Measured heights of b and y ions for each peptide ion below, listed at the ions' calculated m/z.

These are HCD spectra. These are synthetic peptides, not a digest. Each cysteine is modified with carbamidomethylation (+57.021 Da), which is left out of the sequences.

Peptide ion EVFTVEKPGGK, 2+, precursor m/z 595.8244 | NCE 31
```
147.113, 136 [y1]
204.134, 33 [y2]
229.118, 296 [b2]
261.156, 43 [y3]
357.711, 49 [y7^2]
358.208, 610 [y4]
376.187, 277 [b3]
408.235, 210 [y8^2]
477.234, 246 [b4]
481.769, 617 [y9^2]
486.303, 232 [y5]
531.303, 142 [y10^2]
576.303, 30 [b5]
615.346, 496 [y6]
714.414, 617 [y7]
815.462, 999 [y8]
962.531, 446 [y9]
```

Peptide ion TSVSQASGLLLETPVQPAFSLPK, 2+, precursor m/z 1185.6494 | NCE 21
```
244.166, 136 [y2]
288.155, 2 [b3]
357.250, 33 [y3]
375.187, 4 [b4]
444.282, 62 [y4]
503.246, 14 [b5]
574.283, 35 [b6]
591.350, 22 [y5]
657.359, 7 [y12^2]
661.315, 24 [b7]
718.337, 17 [b8]
759.440, 203 [y7]
770.443, 7 [y14^2]
831.421, 101 [b9]
887.499, 53 [y8]
934.530, 6 [y18^2]
944.505, 127 [b10]
986.567, 7 [y9]
998.559, 13 [y19^2]
1042.075, 21 [y20^2]
1057.589, 112 [b11]
1083.620, 348 [y10]
1091.609, 7 [y21^2]
1184.667, 275 [y11]
1186.631, 999 [b12]
1287.679, 123 [b13]
1313.710, 210 [y12]
1426.794, 160 [y13]
1483.800, 19 [b15]
1539.878, 103 [y14]
1611.859, 54 [b16]
1652.962, 11 [y15]
1709.984, 28 [y16]
1779.949, 5 [b18]
1797.016, 29 [y17]
1868.053, 10 [y18]
1927.017, 11 [b19]
```

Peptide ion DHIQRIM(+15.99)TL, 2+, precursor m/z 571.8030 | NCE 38
```
132.102, 21 [y1]
233.150, 45 [y2]
253.093, 999 [b2]
325.672, 77 [b5^2]
366.177, 128 [b3]
380.185, 7 [y3]
382.214, 42 [b6^2]
455.732, 37 [b7^2]
493.269, 4 [y4]
494.236, 16 [b4]
506.256, 11 [b8^2]
514.289, 26 [y8^2]
649.370, 33 [y5]
650.337, 58 [b5]
763.421, 20 [b6]
777.429, 172 [y6]
890.513, 151 [y7]
910.456, 9 [b7]
```

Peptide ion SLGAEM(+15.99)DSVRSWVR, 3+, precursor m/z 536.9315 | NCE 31
```
175.119, 43 [y1]
201.123, 121 [b2]
258.145, 45 [b3]
274.187, 3 [y2]
329.182, 6 [b4]
352.204, 2 [y5^2]
401.738, 3 [y6^2]
445.254, 100 [y7^2]
502.767, 24 [y8^2]
547.299, 14 [y4]
576.285, 61 [y9^2]
640.806, 99 [y10^2]
676.325, 88 [y11^2]
704.836, 999 [y12^2]
761.378, 11 [y13^2]
```

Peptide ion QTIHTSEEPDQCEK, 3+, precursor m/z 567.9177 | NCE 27
```
147.113, 37 [y1]
230.114, 15 [b2]
276.155, 20 [y2]
334.672, 16 [b6^2]
388.666, 999 [y6^2]
399.193, 45 [b7^2]
436.186, 59 [y3]
453.187, 17 [y7^2]
463.714, 111 [b8^2]
480.257, 27 [b4]
564.245, 142 [y4]
679.272, 142 [y5]
680.278, 85 [y11^2]
736.820, 54 [y12^2]
776.324, 750 [y6]
778.320, 97 [b13^2]
787.344, 56 [y13^2]
797.379, 53 [b7]
905.367, 53 [y7]
926.421, 136 [b8]
1034.410, 26 [y8]
```

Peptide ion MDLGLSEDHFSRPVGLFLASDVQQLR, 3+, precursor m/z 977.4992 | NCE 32
```
175.119, 141 [y1]
247.075, 433 [b2]
360.159, 85 [b3]
417.180, 278 [b4]
530.264, 57 [b5]
544.320, 55 [y4]
643.389, 399 [y5]
694.817, 56 [b12^2]
758.416, 63 [y6]
792.877, 49 [b14^2]
821.388, 77 [b15^2]
845.448, 245 [y7]
849.986, 85 [y15^2]
877.930, 63 [b16^2]
893.502, 273 [y16^2]
916.485, 441 [y8]
951.464, 112 [b17^2]
967.036, 363 [y17^2]
998.425, 48 [b9]
1008.006, 107 [b18^2]
1029.569, 273 [y9]
1035.566, 831 [y18^2]
1093.079, 369 [y19^2]
1145.493, 44 [b10]
1157.601, 268 [y20^2]
1176.637, 103 [y10]
1201.117, 999 [y21^2]
1257.659, 253 [y22^2]
1286.169, 587 [y23^2]
1342.711, 129 [y24^2]
1346.743, 101 [y12]
1400.225, 62 [y25^2]
1542.864, 182 [y14]
```

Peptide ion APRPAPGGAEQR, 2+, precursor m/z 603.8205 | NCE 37
```
169.097, 186 [b2]
175.119, 328 [y1]
303.178, 726 [y2]
325.198, 431 [b3]
357.680, 154 [y7^2]
493.288, 113 [b5]
519.776, 146 [y10^2]
714.353, 285 [y7]
775.421, 111 [b9]
882.443, 999 [y9]
904.464, 433 [b10]
```

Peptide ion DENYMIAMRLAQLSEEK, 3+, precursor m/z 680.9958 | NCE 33
```
147.113, 417 [y1]
245.077, 774 [b2]
276.155, 431 [y2]
359.120, 518 [b3]
405.198, 96 [y3]
492.230, 350 [y4]
522.183, 145 [b4]
537.301, 93 [y9^2]
602.821, 136 [y10^2]
605.314, 175 [y5]
638.340, 813 [y11^2]
694.882, 999 [y12^2]
760.402, 948 [y13^2]
804.410, 93 [y7]
841.934, 460 [y14^2]
898.955, 434 [y15^2]
917.494, 47 [y8]
1275.673, 102 [y11]
1388.757, 38 [y12]
```

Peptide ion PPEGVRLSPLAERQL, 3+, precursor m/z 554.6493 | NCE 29
```
132.102, 8 [y1]
195.113, 13 [b2]
260.160, 4 [y2]
318.677, 9 [b6^2]
324.155, 9 [b3]
413.743, 23 [y7^2]
416.262, 14 [y3]
418.735, 31 [b8^2]
523.803, 12 [b10^2]
545.304, 25 [y4]
559.322, 11 [b11^2]
591.851, 5 [y10^2]
616.341, 50 [y5]
623.843, 15 [b12^2]
641.385, 4 [y11^2]
669.896, 130 [y12^2]
701.894, 9 [b13^2]
729.425, 17 [y6]
734.418, 180 [y13^2]
765.923, 5 [b14^2]
782.944, 999 [y14^2]
826.478, 29 [y7]
836.462, 5 [b8]
913.510, 8 [y8]
1026.594, 7 [y9]
```

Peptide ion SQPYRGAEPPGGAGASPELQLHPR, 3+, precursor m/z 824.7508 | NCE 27
```
175.119, 37 [y1]
216.098, 386 [b2]
272.172, 422 [y2]
313.151, 8 [b3]
382.232, 18 [y6^2]
409.231, 194 [y3]
445.212, 18 [b8^2]
446.754, 13 [y7^2]
493.738, 62 [b9^2]
495.280, 533 [y8^2]
522.315, 101 [y4]
538.796, 285 [y9^2]
542.265, 57 [b10^2]
570.775, 22 [b11^2]
574.315, 45 [y10^2]
599.286, 117 [b12^2]
602.825, 109 [y11^2]
632.315, 30 [b5]
634.805, 223 [b13^2]
638.344, 34 [y12^2]
650.373, 124 [y5]
663.315, 266 [b14^2]
666.855, 38 [y13^2]
689.337, 13 [b6]
695.365, 8 [y14^2]
698.834, 207 [b15^2]
742.350, 165 [b16^2]
743.892, 53 [y15^2]
760.374, 77 [b7]
763.457, 132 [y6]
792.418, 692 [y16^2]
855.398, 15 [b18^2]
889.416, 959 [b8]
892.500, 68 [y7]
911.940, 21 [b19^2]
920.969, 9 [y19^2]
975.969, 29 [b20^2]
986.469, 75 [b9]
989.553, 999 [y8]
999.019, 10 [y20^2]
1032.511, 43 [b21^2]
1076.585, 416 [y9]
1101.040, 73 [b22^2]
1129.077, 380 [y22^2]
1140.543, 75 [b11]
1147.622, 94 [y10]
1197.565, 72 [b12]
1204.643, 189 [y11]
1268.602, 149 [b13]
1275.680, 26 [y12]
1325.623, 57 [b14]
1332.702, 23 [y13]
1389.723, 63 [y14]
1396.660, 120 [b15]
1483.692, 152 [b16]
1486.776, 73 [y15]
1583.829, 12 [y16]
1709.788, 12 [b18]
```

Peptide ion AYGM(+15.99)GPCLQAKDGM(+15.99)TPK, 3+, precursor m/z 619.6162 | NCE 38
```
147.113, 363 [y1]
235.108, 342 [b2]
244.166, 999 [y2]
292.129, 519 [b3]
345.213, 187 [y3]
549.270, 203 [y5]
552.790, 101 [y10^2]
632.805, 96 [y11^2]
664.297, 256 [y6]
681.331, 376 [y12^2]
709.842, 535 [y13^2]
792.392, 223 [y7]
811.870, 154 [y15^2]
863.429, 355 [y8]
991.488, 200 [y9]
```

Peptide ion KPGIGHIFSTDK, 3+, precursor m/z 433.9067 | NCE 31
```
147.113, 499 [y1]
226.155, 72 [b2]
262.140, 249 [y2]
295.674, 182 [b6^2]
352.216, 75 [b7^2]
355.690, 73 [y6^2]
363.187, 173 [y3]
424.219, 87 [y7^2]
425.750, 52 [b8^2]
450.219, 292 [y4]
452.730, 109 [y8^2]
509.272, 94 [y9^2]
537.783, 297 [y10^2]
577.304, 179 [b11^2]
586.309, 999 [y11^2]
590.341, 525 [b6]
597.288, 678 [y5]
710.372, 322 [y6]
847.431, 65 [y7]
904.452, 244 [y8]
1074.558, 92 [y10]
```

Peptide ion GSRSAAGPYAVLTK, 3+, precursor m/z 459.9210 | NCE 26
```
147.113, 115 [y1]
230.119, 14 [b5^2]
248.160, 63 [y2]
265.638, 16 [b6^2]
294.148, 37 [b7^2]
342.675, 127 [b8^2]
361.245, 67 [y3]
388.194, 11 [b4]
396.237, 423 [y7^2]
424.206, 41 [b9^2]
424.747, 96 [y8^2]
460.266, 999 [y9^2]
530.268, 179 [b6]
531.350, 215 [y5]
587.290, 470 [b7]
694.413, 197 [y6]
791.466, 67 [y7]
847.406, 19 [b9]
848.488, 28 [y8]
918.443, 17 [b10]
```

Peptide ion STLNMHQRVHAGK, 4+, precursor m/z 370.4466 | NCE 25
```
147.113, 154 [y1]
189.087, 179 [b2]
204.134, 90 [y2]
275.171, 90 [y3]
311.511, 38 [y8^3]
334.204, 35 [y6^2]
355.191, 54 [y9^3]
393.205, 299 [y10^3]
398.233, 140 [y7^2]
425.884, 74 [b11^3]
430.900, 630 [y11^3]
464.582, 141 [y12^3]
466.762, 292 [y8^2]
532.283, 534 [y9^2]
589.304, 999 [y10^2]
638.322, 37 [b11^2]
645.846, 53 [y11^2]
932.517, 32 [y8]
```